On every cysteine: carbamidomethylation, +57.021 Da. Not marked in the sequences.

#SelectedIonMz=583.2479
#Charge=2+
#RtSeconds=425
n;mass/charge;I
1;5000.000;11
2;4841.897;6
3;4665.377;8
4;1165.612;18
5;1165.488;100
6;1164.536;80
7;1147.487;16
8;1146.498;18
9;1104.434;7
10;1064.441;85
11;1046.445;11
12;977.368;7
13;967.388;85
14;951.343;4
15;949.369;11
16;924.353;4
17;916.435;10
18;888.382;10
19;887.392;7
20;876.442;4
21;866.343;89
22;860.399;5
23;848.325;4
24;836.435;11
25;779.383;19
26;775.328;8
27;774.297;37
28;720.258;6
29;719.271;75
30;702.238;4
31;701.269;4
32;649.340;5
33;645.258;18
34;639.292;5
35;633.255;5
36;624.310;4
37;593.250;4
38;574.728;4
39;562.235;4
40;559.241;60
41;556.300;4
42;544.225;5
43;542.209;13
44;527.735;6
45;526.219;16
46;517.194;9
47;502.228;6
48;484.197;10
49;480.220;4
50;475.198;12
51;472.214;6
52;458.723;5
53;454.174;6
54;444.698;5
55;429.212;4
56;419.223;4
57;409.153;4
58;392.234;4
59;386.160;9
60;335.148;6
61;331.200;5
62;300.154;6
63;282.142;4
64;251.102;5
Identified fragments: y2 +CR at 335.148 | y3 +H at 472.214 | y4 +S at 559.241 | y5 +C at 719.271 | y6 +F at 866.343 | y7 +T at 967.388 | y7++ at 484.197 | y8 +P at 1064.441 | b3 +TPT at 300.154 | y4-NH3 at 542.209 | y6-H2O at 848.325 | y7-H2O at 949.369 | b3-H2O at 282.142 | b4-H2O at 429.212 | prec at 1165.488 | int TFC at 409.153
Peptide: TPTFCSHCR 99%
PTMs: only the fixed ones
Elemental formula: C47H72N16O15S2
Monoisotopic mass: 1164.4804 Da
Precursor mass error: +0.7 ppm
Cleavages seen: 7 of 8
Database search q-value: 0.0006
Neutral mass: 1164.481 Da

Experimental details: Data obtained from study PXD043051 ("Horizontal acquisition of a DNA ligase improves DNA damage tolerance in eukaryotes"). Sample: Adineta vaga. Enzymatic digestion was performed using trypsin. MS/MS acquired on timsTOF Pro.